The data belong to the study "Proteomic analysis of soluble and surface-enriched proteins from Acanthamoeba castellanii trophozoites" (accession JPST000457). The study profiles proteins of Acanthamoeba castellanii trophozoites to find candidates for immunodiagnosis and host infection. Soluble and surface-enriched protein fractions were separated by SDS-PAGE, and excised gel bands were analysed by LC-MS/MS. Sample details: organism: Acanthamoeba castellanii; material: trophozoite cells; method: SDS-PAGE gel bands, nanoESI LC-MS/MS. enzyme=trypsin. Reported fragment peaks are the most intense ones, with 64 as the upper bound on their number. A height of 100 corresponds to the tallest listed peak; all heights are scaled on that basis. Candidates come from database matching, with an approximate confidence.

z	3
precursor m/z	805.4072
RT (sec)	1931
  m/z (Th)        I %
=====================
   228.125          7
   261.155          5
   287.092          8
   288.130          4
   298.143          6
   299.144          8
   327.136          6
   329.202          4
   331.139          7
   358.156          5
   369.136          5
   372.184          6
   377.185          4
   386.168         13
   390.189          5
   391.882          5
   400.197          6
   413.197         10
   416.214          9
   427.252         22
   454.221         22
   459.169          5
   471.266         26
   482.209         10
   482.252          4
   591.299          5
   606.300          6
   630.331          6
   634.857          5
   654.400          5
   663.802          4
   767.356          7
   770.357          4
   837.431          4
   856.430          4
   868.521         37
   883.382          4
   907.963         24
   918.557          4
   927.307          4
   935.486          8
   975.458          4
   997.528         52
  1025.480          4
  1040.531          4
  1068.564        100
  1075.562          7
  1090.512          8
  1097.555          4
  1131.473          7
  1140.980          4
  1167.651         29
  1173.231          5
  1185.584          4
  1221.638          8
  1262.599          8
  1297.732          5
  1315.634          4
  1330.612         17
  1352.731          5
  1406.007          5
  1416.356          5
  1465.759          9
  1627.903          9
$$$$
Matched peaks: 1068.564 y9+; 997.528 y8+; 868.521 y7+; 1167.651 y10+; 907.963 y17++; 427.252 y3+; 386.168 b4+; 482.209 b5-NH3+; 634.857 y11++; 369.136 b4-NH3+
Potential peptides:
  VGDNITGGDIFGTVAENTLITHR[Methyl] [very weak, 35%]
Measured neutral mass: 2413.200 Da